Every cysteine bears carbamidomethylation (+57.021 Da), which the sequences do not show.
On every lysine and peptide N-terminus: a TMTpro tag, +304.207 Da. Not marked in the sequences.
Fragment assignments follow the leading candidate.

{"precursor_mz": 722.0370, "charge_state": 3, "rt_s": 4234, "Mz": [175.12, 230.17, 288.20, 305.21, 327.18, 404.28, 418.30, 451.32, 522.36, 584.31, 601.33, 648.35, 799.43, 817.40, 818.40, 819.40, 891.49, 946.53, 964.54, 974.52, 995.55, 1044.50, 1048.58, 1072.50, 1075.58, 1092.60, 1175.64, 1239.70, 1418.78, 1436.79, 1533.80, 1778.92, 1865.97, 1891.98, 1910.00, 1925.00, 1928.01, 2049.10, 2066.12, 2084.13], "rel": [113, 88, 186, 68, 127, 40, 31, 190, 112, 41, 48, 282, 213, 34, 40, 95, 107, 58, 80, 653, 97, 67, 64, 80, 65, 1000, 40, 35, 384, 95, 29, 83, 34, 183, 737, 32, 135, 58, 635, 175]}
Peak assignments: y1 +R (175.12), y2 +I (288.20), y5 +PSE (601.33), y7 +PT (799.43), y9 +PV (995.55), y10 +P (1092.60), b1 +V (404.28), b3 +ED (648.35), b5 +SR (891.49), b6 +T(+79.97) (1072.50), y5-17 (584.31), y10-17 (1075.58), y11-98 (1175.64), y13-98 (1418.78), y14-98 (1533.80), b6-98 (974.52), b14-98 (1778.92), a6 (1044.50), whole tag (305.21)
What it could be:
- VEDSRT(+79.97)PPVPTPSEIR (prob. 0.95)
Formula: C84[13C]7H152N23[15N]2O33P
Calculated mass: 2163.0898 Da
Mass error: -0.3 ppm
Protein match: Nucleolar protein 1 (Nop2, E9QN31)
Residues: 702-717
Species: Mus musculus
Measured neutral mass: 2163.089 Da
Order not fixed by the main ion series: E2-D3, S4-R5, P8-V9, P10-T11, P12-E14

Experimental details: The biological material was derived from Mus musculus. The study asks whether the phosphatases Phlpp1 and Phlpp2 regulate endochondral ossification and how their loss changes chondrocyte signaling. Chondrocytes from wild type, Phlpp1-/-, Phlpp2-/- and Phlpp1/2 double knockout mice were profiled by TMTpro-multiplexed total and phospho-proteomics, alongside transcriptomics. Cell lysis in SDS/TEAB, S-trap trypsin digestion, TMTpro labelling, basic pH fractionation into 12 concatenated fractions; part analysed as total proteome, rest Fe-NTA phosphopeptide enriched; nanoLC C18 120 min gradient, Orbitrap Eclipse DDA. Experimental condition: material: chondrocytes; extract: phosphopeptide enriched (Fe-NTA); fraction: 10. Digestion of the proteins employed trypsin.